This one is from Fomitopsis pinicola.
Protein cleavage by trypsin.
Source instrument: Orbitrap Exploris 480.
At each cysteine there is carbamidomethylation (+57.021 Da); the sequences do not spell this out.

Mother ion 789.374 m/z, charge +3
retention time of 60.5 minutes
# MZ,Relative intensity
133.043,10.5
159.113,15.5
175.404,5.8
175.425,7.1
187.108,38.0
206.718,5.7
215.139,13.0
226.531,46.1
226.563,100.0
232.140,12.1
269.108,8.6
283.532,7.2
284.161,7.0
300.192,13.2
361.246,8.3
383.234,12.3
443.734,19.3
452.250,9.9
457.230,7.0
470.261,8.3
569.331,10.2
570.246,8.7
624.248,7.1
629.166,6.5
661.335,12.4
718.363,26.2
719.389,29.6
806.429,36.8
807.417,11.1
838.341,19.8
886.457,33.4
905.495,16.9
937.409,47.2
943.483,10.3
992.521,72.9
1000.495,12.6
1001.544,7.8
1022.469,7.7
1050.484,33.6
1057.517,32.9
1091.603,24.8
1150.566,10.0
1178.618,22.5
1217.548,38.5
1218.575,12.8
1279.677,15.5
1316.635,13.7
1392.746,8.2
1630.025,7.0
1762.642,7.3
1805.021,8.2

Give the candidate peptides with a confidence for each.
{"MHPEEVDVIVCGGGPAGCVVAGR": 0.99}

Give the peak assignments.
y2 232.140 | y6 661.335 | y7 718.363 | y9 886.457 | y9++ 443.734 | y10 943.483 | y11 1000.495 | y12 1057.517 | y13 1217.548 | y14 1316.635 | b2 269.108 | b5 624.248 | b7 838.341 | b8 937.409 | b9 1050.484 | imm. C(cam) 133.043

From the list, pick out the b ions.
b2, b5, b7, b8 and b9.

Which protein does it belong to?
Glucose-methanol-choline oxidoreductase N-terminal domain-containing protein (FOMPIDRAFT_1030775, S8FNA5, Fomitopsis schrenkii), residues 1 to 23.

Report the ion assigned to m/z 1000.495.
Peak at m/z 1000.495, assigned y11: the last 11 residues (GGPAGCVVAGR), charge 1+.

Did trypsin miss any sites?
No missed cleavages.